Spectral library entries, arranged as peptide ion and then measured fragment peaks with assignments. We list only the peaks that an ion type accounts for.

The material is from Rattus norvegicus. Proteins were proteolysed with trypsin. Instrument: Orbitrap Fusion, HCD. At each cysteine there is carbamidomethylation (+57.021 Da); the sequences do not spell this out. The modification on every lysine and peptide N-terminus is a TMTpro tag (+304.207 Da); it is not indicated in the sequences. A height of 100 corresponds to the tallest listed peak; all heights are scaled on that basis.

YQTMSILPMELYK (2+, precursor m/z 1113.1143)
  136.076[16] immonium Y
  201.106[7] internal PM-CO
  229.101[12] internal PM
  305.214[51] whole tag
  358.143[27] internal PME
  374.174[5] internal MEL
  440.282[41] a1
  451.320[100] y1
  468.277[73] b1
  471.227[8] internal LPME
  568.341[10] a2
  596.336[44] b2
  614.383[31] y2
  634.290[8] internal PMELY
  669.389[9] a3
  679.374[11] b3-H2O
  697.383[35] b3
  727.466[11] y3
  810.411[7] b4-H2O
  828.423[24] b4
  856.509[11] y4
  897.445[24] b5-H2O
  915.457[53] b5
  1010.529[34] b6-H2O
  1028.537[11] b6
  1084.602[24] y6
  1141.621[17] b7
  1197.681[7] y7
  1198.689[8] y7+i
Reliability: very high

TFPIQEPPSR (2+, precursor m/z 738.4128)
  120.081[3] immonium F
  175.119[12] y1
  185.092[3] internal PS
  258.108[3] internal QE
  282.144[3] internal PPS
  305.214[8] whole tag
  339.202[7] internal PIQ
  342.177[8] y3-NH3
  359.204[3] y3
  378.267[4] a1
  406.262[20] b1
  438.245[9] y4-H2O
  439.229[23] y4-NH3
  456.256[100] y4
  468.245[4] internal PIQE
  525.335[8] a2
  535.320[6] b2-H2O
  553.330[17] b2
  735.472[4] a4
  763.467[7] b4
  891.527[3] b5
  923.494[10] y8
  1020.568[6] b6
  1070.563[6] y9
Reliability: very high

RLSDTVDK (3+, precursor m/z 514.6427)
  231.161[11] b1²⁺
  305.214[46] whole tag
  388.732[100] b4²⁺
  439.256[9] b5²⁺
  451.319[97] y1
  546.304[73] b7²⁺
  557.372[22] b2-NH3
  566.346[71] y2
  644.405[15] b3-NH3
  665.414[12] y3
  759.431[36] b4-NH3
  766.463[31] y4
  776.458[55] b4
  860.478[15] b5-NH3
  877.506[13] b5
  1091.601[28] b7
Reliability: very high

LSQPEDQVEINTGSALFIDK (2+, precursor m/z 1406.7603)
  244.093[15] internal DQ
  305.214[45] whole tag
  342.129[9] internal PED
  376.186[8] internal FID
  390.303[39] a1
  418.297[72] b1
  451.319[100] y1
  470.187[17] internal QPED
  472.204[9] internal EDQV
  487.320[17] b2-H2O
  505.330[49] b2
  566.347[43] y2
  569.257[13] internal PEDQV
  605.394[21] a3
  615.378[28] b3-H2O
  633.388[84] b3
  679.431[20] y3
  698.299[11] internal PEDQVE
  826.497[27] y4
  859.486[14] b5
  939.582[17] y5
  974.509[35] b6
  1102.566[26] b7
  1330.677[18] b9
Reliability: very high

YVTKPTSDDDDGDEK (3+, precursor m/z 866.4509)
  305.214[68] whole tag
  440.282[45] a1
  451.320[54] y1
  468.277[100] b1
  516.193[7] internal PTSDD
  534.356[12] internal TK
  539.351[16] a2
  550.851[25] b4²⁺
  562.351[22] y2-H2O
  567.346[52] b2
  580.362[78] y2
  631.220[7] internal PTSDDD
  633.423[7] internal VTK
  650.381[11] b3-H2O
  668.393[33] b3
  695.388[8] y3
  750.929[6] b8²⁺
  752.410[62] y4
  808.444[7] b9²⁺
  982.464[19] y6
  1097.491[21] y7
  1100.692[11] b4
  1212.511[7] y8
  1299.547[4] y9
  1400.597[5] y10
  1479.638[5] y11-H2O
  1497.649[34] y11
Reliability: very high

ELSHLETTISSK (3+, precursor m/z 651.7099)
  187.144[6] internal TI-CO
  197.103[6] internal SH-CO
  215.139[7] internal TI
  223.155[4] internal HL-CO
  225.098[4] internal SH
  243.134[9] internal LE
  251.150[9] internal HL
  305.214[18] whole tag
  338.182[5] internal LSH
  377.214[42] b4-H2O²⁺
  386.219[71] b4²⁺
  406.262[5] a1
  434.257[35] b1
  442.761[18] b5²⁺
  451.319[46] y1
  507.283[21] b6²⁺
  538.351[29] y2
  547.341[36] b2
  548.800[10] b7-H2O²⁺
  606.378[5] a3
  616.362[46] b3-H2O
  625.384[56] y3
  634.372[100] b3
  738.467[14] y4
  743.436[10] a4
  753.419[8] b4-H2O
  771.431[28] b4
  839.516[10] y5
  884.514[6] b5
  940.562[9] y6
  1069.602[4] y7
Reliability: very high